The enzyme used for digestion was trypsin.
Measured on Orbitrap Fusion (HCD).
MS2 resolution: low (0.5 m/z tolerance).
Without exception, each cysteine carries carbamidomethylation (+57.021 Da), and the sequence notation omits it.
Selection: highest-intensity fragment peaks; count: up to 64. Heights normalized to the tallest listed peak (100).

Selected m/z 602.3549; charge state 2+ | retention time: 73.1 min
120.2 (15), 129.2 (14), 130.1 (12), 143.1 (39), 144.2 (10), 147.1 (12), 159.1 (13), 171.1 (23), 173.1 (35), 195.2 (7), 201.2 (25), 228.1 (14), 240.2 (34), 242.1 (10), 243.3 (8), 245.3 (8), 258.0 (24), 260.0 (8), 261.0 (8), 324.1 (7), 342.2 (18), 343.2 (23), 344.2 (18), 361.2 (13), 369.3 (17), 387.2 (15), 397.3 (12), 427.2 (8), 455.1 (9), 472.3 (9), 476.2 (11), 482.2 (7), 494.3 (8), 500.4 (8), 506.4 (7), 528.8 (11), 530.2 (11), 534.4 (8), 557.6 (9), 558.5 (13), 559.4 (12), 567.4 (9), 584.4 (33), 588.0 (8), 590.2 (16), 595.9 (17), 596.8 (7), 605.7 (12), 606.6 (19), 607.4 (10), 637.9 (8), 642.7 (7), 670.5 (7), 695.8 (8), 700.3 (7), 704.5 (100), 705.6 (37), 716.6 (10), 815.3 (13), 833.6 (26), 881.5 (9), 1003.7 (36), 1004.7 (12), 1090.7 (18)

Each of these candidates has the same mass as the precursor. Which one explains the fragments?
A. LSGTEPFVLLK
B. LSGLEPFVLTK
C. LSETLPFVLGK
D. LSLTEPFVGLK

B

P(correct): 98%
Fragment assignments: 704.5 y6; 705.6 y6 isotope; 1003.7 y9; 173.1 a2; 240.2 b3-H2O; 833.6 y7; 201.2 b2; 343.2 a4 or y3-H2O; 1090.7 y10; 120.2 immonium F; 129.2 y1-H2O; 361.2 y3; 147.1 y1; 1004.7 y9 isotope; 607.4 y5; 472.3 a5; 500.4 b5; 482.2 b5-H2O